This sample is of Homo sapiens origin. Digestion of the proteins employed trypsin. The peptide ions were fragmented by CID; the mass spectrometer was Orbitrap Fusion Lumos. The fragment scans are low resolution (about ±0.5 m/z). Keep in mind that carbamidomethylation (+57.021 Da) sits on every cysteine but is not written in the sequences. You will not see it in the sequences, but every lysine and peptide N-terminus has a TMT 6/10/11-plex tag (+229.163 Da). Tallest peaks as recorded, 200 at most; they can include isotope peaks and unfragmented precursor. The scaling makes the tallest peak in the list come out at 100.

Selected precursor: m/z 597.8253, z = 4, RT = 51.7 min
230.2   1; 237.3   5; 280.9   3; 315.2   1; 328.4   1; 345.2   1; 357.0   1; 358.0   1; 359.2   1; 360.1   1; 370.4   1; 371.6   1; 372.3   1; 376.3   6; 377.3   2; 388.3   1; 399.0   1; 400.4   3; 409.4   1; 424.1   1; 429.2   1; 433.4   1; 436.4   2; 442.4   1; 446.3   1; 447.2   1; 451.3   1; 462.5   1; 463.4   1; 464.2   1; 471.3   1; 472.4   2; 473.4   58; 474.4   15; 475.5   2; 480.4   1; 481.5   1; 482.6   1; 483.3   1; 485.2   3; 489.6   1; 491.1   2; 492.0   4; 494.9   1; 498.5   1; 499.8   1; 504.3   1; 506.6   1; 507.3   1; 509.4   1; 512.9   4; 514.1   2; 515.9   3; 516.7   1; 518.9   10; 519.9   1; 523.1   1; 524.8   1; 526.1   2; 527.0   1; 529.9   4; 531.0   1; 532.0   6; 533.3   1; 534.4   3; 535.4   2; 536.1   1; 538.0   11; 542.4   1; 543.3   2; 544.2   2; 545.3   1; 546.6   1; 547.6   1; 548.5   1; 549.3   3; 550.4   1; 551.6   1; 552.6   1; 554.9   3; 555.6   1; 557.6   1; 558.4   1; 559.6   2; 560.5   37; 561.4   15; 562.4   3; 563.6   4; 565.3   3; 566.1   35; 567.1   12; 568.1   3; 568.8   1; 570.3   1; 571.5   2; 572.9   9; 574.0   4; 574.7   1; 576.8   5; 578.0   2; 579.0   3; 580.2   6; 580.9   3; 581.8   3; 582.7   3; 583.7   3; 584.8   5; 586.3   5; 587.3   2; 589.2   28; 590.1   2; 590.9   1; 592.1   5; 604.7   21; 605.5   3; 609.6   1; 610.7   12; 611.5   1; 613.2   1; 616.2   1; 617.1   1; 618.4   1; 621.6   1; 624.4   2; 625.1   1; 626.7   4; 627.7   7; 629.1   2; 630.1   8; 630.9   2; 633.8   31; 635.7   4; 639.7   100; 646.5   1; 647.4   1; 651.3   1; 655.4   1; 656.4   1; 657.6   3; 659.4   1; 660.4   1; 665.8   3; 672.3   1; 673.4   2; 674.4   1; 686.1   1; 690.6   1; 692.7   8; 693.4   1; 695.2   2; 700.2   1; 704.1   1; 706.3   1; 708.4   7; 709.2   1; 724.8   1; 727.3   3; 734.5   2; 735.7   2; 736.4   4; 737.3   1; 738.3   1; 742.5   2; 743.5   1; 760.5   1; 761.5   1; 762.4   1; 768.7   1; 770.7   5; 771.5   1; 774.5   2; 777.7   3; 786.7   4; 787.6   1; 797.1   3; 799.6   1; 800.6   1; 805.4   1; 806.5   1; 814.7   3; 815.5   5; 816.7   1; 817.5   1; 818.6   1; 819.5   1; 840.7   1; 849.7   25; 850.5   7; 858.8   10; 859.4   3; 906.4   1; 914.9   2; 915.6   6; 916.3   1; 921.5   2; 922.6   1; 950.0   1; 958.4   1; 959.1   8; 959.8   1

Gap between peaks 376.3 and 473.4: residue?
Observed difference: 97.1. Matching residue: proline (P). Residue mass: 97.1.

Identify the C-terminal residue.
Lysine (K).

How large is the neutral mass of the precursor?
2387.272 Da, i.e. (m/z − 1.00728) × 4.

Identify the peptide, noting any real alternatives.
{"STPSHGSVSSLNSTGSLSPK": "99%"}

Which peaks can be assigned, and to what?
376.3  y1
377.3  y1 isotope
473.4  y2
474.4  y2 isotope
560.5  y3
561.4  y3 isotope
692.7  b12(2+)
858.8  b16(2+)

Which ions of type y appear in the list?
y1, y2 and y3.

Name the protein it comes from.
Epidermal growth factor receptor substrate 15-like 1 (EPS15L1, Q9UBC2), residues 238 to 257.